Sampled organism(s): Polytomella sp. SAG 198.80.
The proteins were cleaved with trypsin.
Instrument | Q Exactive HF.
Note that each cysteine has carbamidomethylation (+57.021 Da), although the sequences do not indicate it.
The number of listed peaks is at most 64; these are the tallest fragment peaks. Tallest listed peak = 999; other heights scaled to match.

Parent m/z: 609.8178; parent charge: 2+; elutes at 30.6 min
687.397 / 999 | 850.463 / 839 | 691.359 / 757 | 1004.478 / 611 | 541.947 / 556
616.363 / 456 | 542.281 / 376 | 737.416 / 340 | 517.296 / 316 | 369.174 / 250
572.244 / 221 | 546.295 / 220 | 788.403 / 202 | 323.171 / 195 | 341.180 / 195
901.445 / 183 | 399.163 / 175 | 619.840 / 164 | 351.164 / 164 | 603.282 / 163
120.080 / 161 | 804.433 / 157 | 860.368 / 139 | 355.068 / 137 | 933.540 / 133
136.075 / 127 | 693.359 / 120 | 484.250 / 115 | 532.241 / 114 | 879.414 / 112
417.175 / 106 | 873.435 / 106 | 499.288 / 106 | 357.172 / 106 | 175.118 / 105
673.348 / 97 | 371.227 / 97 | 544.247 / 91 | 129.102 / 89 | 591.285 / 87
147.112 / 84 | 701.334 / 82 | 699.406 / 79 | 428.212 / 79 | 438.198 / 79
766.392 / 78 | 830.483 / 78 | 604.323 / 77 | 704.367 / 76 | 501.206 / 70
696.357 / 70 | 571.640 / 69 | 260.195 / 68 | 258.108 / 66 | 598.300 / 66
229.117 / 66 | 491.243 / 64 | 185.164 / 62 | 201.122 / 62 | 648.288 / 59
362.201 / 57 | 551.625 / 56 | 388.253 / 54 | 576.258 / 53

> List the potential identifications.
[Gln->pyro-Glu]-QASVYAVEQIK
Chance of being right: 99%

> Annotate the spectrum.
687.397,y6
850.463,y7
616.363,y5
517.296,y4
369.174,b4
341.180,a4
351.164,b4-18
136.075,Y immonium
532.241,b5
499.288,y4-18
357.172,internal VEQ
371.227,y3-17
129.102,y1-18
147.112,y1
428.212,internal AVEQ
260.195,y2
388.253,y3